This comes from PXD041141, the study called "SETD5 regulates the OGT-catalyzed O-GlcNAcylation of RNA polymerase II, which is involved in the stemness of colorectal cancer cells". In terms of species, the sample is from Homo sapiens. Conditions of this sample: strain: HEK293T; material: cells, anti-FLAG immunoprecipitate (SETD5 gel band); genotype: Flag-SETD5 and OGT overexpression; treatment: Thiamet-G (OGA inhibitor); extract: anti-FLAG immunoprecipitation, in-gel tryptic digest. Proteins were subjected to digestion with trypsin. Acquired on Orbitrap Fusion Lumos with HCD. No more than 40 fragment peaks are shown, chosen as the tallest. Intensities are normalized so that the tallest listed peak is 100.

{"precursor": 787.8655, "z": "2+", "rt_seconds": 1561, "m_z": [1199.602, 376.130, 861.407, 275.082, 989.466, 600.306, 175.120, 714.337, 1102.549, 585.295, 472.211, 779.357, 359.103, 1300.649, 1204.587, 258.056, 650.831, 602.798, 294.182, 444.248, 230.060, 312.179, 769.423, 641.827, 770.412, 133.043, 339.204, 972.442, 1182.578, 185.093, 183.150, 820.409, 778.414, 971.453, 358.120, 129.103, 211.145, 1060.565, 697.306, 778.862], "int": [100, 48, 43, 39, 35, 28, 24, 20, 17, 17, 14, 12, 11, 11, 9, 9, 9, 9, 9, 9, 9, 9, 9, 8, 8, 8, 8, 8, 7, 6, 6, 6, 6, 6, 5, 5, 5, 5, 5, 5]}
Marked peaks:
  1199.60 y9
  376.13 b3
  275.08 b2
  989.47 y7
  600.31 y9^2
  175.12 y1
  1102.55 y8
  585.30 y4
  472.21 y3
  779.36 precursor-NH3^2
  359.10 b3-NH3
  1300.65 y10
  258.06 b2-NH3
  650.83 y10^2
  312.18 y2
  641.83 y10-H2O^2
  133.04 a1
  339.20 int(PLQ)
  1182.58 y9-NH3
  183.15 int(PL-CO)
  971.45 y7-H2O
  358.12 b3-H2O
  211.15 int(PL)
  697.31 b6-NH3
  778.86 precursor-H2O^2
Peptide candidates:
1. C(cam)NTPLQFELC(cam)HR, very high
Matched intensity: 73%
Backbone bonds with an ion: 8 of 11
Protein match: Histone-lysine N-methyltransferase SETD5 (SETD5, Q9C0A6)
Observed mass: 1573.716 Da
Order not fixed by the main ion series: C1-N2, Q6-E8